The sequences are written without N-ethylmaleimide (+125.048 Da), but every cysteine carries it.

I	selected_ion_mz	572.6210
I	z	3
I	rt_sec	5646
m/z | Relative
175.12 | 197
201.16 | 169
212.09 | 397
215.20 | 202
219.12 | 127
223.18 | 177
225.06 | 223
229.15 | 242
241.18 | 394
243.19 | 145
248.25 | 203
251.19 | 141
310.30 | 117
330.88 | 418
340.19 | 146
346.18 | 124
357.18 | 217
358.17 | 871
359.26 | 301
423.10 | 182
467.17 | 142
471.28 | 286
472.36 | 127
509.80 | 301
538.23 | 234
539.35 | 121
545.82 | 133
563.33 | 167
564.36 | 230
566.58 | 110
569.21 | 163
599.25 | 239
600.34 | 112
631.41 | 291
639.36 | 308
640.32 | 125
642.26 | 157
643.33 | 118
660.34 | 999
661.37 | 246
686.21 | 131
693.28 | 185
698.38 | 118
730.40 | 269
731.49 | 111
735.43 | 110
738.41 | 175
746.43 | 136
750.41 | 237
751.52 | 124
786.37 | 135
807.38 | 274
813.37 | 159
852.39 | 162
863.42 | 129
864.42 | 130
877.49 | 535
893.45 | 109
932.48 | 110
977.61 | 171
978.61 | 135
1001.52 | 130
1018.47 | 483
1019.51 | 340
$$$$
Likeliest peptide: (ac)-SLDIQVPNFPADETK
Confidence: highly likely, 90%
Molecular formula: C76H118N18O27 | Calculated monoisotopic mass: 1714.8414 Da | Precursor error: -0.1 ppm | Source protein: Glutamine--tRNA ligase (QARS1, P47897) | Stretches of unproven order: S1-L2, P7-N8, A11-E13, T14-K15
Matched peaks:
a2 215.20
b2 243.19
y2 248.25
y6++ 330.88
b3-H2O 340.19
b3 358.17
b3 13C 359.26
b4 471.28
y9++ 509.80
y5 563.33
b5 599.25
b5 13C 600.34
y6 660.34
y6 13C 661.37
b6 698.38
y7 807.38
y9-NH3 1001.52
y9 1018.47
y9 13C 1019.51

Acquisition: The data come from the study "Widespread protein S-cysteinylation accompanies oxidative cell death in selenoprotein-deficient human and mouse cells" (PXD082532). Organisms in this study: Homo sapiens and Mus musculus. Conditions of this sample: extract: in-gel tryptic digest. The enzyme used for digestion was trypsin. Acquisition: HCD on Orbitrap Fusion Lumos. Fragment masses are of low resolution, good to about 0.5 m/z.